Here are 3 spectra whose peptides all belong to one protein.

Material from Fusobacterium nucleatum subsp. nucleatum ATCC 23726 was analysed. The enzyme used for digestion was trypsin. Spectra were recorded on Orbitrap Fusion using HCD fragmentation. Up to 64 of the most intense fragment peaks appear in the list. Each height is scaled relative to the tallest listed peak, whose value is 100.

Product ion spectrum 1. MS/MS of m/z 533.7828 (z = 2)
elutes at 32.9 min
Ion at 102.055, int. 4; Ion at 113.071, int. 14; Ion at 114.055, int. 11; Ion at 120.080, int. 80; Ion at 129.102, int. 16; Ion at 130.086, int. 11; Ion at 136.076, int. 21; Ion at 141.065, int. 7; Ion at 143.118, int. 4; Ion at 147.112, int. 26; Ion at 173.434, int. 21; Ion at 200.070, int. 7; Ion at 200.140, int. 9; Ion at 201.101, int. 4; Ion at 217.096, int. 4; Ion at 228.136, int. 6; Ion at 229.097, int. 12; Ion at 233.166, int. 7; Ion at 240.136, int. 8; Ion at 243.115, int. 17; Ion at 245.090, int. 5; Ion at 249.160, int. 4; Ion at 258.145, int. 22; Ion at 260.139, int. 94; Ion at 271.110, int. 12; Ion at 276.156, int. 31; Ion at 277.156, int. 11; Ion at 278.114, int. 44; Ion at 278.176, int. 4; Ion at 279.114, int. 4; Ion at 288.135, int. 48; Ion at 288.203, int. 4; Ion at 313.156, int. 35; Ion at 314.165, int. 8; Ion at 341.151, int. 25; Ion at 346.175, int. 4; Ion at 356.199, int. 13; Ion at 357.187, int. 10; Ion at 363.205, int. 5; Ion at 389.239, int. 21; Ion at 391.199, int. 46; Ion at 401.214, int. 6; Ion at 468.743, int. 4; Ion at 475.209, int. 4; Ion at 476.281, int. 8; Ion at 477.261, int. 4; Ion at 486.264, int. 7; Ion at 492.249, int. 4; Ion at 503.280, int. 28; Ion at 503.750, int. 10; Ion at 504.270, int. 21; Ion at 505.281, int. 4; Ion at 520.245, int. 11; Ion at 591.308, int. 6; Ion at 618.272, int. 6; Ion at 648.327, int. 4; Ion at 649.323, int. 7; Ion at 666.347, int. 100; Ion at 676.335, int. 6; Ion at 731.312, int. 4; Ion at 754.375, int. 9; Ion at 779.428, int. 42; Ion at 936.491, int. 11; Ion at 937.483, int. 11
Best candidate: [Delta:H(2)C(2)]-NFIYNIEK - 0.85
Peak assignments:
y1 147.11
y2 276.16
y3 389.24
y4 503.28
y5 666.35
y6 779.43
b1 141.07
b2 288.14
b3 401.21
y1-H2O 129.10
y1-NH3 130.09
y2-H2O 258.15
y4-NH3 486.26
y5-H2O 648.33
y5-NH3 649.32
b2-NH3 271.11
a1 113.07
a2 260.14
internal IY-CO 249.16
internal IY 277.16
internal YN 278.11
internal IYN 391.20
immonium E 102.06
immonium F 120.08
immonium Y 136.08

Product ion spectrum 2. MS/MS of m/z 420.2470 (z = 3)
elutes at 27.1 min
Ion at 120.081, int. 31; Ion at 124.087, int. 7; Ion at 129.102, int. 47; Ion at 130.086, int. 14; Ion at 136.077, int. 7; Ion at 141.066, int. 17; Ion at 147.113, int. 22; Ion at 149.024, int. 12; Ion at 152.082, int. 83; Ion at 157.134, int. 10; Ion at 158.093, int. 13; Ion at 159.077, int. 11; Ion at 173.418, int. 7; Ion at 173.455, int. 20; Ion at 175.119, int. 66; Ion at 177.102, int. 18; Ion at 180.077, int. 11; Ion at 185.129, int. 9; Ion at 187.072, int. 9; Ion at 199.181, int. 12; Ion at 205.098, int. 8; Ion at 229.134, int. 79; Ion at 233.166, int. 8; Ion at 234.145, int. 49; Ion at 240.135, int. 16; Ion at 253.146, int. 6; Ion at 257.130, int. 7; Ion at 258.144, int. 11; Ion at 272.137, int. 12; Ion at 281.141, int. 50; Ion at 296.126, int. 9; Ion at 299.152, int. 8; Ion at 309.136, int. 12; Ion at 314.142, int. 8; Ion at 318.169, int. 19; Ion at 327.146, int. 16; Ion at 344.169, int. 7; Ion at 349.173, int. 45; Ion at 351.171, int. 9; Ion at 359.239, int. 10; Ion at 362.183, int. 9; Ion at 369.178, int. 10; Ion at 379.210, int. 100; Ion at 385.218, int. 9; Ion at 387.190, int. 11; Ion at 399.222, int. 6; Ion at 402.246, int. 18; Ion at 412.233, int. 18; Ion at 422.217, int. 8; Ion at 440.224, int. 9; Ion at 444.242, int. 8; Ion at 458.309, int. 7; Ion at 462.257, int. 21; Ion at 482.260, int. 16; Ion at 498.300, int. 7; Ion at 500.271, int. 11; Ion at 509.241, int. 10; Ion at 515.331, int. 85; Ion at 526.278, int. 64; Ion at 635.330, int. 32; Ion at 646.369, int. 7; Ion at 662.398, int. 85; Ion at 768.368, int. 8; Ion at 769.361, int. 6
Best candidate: EKEIIALIN[Deamidated]SK - 0.99
Peak assignments:
y1 147.11
y2 234.15
y3 349.17
y4 462.26
b2 258.14
b3 387.19
b4 500.27
y1-H2O 129.10
y1-NH3 130.09
y4-H2O 444.24
b2-H2O 240.14
b3-H2O 369.18
b4-H2O 482.26

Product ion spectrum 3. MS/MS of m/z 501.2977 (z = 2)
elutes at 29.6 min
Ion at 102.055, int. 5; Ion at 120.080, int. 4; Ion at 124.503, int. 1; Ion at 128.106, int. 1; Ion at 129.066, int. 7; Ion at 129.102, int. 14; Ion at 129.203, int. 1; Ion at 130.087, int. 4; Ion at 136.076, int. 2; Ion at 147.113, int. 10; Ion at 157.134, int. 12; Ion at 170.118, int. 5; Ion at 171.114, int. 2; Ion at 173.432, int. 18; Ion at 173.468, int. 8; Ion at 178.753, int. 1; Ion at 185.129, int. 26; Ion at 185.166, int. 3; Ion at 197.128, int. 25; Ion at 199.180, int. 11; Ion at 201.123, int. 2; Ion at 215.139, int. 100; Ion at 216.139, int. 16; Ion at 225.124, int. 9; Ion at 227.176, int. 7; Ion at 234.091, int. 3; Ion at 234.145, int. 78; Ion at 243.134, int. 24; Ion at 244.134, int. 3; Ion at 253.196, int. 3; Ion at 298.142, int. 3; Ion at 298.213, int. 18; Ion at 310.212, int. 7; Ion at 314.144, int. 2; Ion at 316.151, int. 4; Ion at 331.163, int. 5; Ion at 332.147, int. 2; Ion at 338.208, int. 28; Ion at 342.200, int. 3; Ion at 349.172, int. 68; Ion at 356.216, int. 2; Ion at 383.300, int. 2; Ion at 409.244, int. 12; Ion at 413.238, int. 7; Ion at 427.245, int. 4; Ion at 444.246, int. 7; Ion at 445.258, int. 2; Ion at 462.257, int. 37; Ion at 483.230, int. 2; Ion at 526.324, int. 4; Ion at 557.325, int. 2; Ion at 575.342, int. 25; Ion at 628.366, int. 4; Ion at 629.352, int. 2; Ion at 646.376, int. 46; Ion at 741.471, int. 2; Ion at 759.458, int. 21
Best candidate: EIIALIN[Deamidated]SK - 0.99
Peak assignments:
y1 147.11
y2 234.15
y3 349.17
y4 462.26
y5 575.34
y6 646.38
y7 759.46
b2 243.13
b3 356.22
y1-H2O 129.10
y1-NH3 130.09
y3-H2O 331.16
y3-NH3 332.15
y4-H2O 444.25
y5-H2O 557.33
y6-H2O 628.37
y6-NH3 629.35
b2-H2O 225.12
b3-H2O 338.21
b4-H2O 409.24
a1 102.06
a2 215.14
internal IA-CO 157.13
internal IA 185.13
internal II-CO 199.18
internal II 227.18
internal IN[Deamidated]S-H2O 298.14
internal IIA 298.21
internal IN[Deamidated]S 316.15
internal LIN[Deamidated] 342.20
internal ALIN[Deamidated] 413.24

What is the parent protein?
Uncharacterized protein (HMPREF0397_0003, D5R9W8).

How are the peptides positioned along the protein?
EKEIIALINSK (21-31), EIIALINSK (23-31), NFIYNIEK (82-89).

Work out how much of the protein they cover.
19 of 329 residues covered (6%).